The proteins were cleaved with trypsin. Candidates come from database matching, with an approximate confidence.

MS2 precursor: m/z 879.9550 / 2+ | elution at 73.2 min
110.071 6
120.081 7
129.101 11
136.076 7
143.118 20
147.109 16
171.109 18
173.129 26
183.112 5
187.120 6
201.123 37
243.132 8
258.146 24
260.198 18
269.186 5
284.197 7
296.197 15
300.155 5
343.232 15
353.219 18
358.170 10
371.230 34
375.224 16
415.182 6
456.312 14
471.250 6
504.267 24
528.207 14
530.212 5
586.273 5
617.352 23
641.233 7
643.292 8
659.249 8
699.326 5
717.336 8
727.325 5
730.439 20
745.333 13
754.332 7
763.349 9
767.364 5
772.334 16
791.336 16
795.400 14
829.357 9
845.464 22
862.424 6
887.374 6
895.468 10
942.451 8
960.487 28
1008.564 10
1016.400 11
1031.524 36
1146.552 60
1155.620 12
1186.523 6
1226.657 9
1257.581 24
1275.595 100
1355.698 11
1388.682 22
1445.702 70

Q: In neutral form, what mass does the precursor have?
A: 1757.895 Da = 2 × (m/z − 1.00728).

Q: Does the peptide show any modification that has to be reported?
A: None.

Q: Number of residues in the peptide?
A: The peptide has 16 residues.

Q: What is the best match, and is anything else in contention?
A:
* LSIGIEDADDLLEDIK | secure

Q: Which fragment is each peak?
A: 260.20 is y2 +IK, 375.22 is y3 +D, 504.27 is y4 +E, 617.35 is y5 +L, 730.44 is y6 +L, 845.46 is y7 +D, 960.49 is y8 +D, 1031.52 is y9 +A, 1146.55 is y10 +D, 1275.60 is y11 +E, 1388.68 is y12 +I, 1445.70 is y13 +G, 201.12 is b2 +LS, 371.23 is b4 +IG, 129.10 is y1-H2O, 1257.58 is y11-H2O, 183.11 is b2-H2O, 296.20 is b3-H2O, 353.22 is b4-H2O, 173.13 is a2, 343.23 is a4, 243.13 is IE internal, 258.15 is SIG internal, 284.20 is IGI internal, 300.16 is GIE internal, 415.18 is GIED internal

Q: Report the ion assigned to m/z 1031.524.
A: Assignment for m/z 1031.524: y9, i.e. the last 9 residues (ADDLLEDIK), charge 1+.